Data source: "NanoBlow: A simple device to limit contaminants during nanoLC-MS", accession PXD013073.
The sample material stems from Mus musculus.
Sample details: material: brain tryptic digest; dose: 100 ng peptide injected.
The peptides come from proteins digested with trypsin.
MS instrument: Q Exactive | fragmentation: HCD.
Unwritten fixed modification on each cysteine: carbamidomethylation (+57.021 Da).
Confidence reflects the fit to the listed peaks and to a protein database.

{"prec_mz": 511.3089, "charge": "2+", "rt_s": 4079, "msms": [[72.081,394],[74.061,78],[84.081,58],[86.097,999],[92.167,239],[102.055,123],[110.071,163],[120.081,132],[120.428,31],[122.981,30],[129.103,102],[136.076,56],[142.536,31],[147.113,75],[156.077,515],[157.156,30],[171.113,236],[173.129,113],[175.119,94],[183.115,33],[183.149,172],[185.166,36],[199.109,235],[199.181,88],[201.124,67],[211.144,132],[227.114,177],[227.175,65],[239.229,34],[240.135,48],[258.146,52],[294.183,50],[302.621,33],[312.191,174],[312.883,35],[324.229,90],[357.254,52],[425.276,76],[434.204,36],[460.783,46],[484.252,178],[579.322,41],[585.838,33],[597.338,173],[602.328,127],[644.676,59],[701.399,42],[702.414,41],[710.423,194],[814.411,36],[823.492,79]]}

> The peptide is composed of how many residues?
The peptide is 10 residues long.

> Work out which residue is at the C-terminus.
Histidine, H.

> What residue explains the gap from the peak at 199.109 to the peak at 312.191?
The gap equals 113.082 and corresponds to leucine or isoleucine (L/I), which has a residue mass of 113.084.

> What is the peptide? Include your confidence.
  TPILLGSLAH | confident

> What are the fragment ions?
a1	74.061
immonium L/I	86.097
immonium H	110.071
y1	156.077
a2	171.113
int(SL-CO)	173.129
int(SL-H2O)	183.115
int(PI-CO)	183.149
b2	199.109
int(IL-CO)	199.181
int(SL)	201.124
int(PI)	211.144
y2	227.114
int(IL)	227.175
int(LGS-H2O)	240.135
int(LGS)	258.146
b3-H2O	294.183
b3	312.191
int(PIL)	324.229
b4	425.276
y9(2+)	460.783
y5	484.252
y6-H2O	579.322
y6	597.338
y7	710.423